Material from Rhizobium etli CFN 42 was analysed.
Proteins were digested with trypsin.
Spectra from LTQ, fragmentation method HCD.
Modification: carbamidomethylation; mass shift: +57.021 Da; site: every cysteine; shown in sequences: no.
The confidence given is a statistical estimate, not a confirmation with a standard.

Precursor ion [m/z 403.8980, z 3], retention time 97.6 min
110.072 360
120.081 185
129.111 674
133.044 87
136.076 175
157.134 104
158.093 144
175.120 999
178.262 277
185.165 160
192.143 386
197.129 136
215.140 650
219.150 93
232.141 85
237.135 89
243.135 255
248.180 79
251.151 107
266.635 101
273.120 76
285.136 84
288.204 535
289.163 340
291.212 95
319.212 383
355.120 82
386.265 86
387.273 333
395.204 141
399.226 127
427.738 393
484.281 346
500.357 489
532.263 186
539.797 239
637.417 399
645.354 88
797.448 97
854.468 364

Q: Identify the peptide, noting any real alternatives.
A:
1. LELGCHLVLR (0.99)

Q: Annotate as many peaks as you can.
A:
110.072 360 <imm H>
120.081 185 <n/a>
129.111 674 <n/a>
133.044 87 <imm C(cam)>
136.076 175 <n/a>
157.134 104 <n/a>
158.093 144 <y1-NH3>
175.120 999 <y1>
178.262 277 <n/a>
185.165 160 <n/a>
192.143 386 <n/a>
197.129 136 <n/a>
215.140 650 <a2>
219.150 93 <n/a>
232.141 85 <n/a>
237.135 89 <n/a>
243.135 255 <b2>
248.180 79 <n/a>
251.151 107 <int. HL>
266.635 101 <n/a>
273.120 76 <n/a>
285.136 84 <n/a>
288.204 535 <y2>
289.163 340 <n/a>
291.212 95 <n/a>
319.212 383 <y5 2+>
355.120 82 <int. GCH>
386.265 86 <n/a>
387.273 333 <y3>
395.204 141 <n/a>
399.226 127 <y6 2+>
427.738 393 <y7 2+>
484.281 346 <y8 2+>
500.357 489 <y4>
532.263 186 <n/a>
539.797 239 <y9-H2O 2+>
637.417 399 <y5>
645.354 88 <n/a>
797.448 97 <y6>
854.468 364 <y7>

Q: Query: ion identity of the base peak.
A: m/z 175.120 corresponds to y1, i.e. the last residue (R), charge 1+.

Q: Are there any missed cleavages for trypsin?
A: Zero missed sites.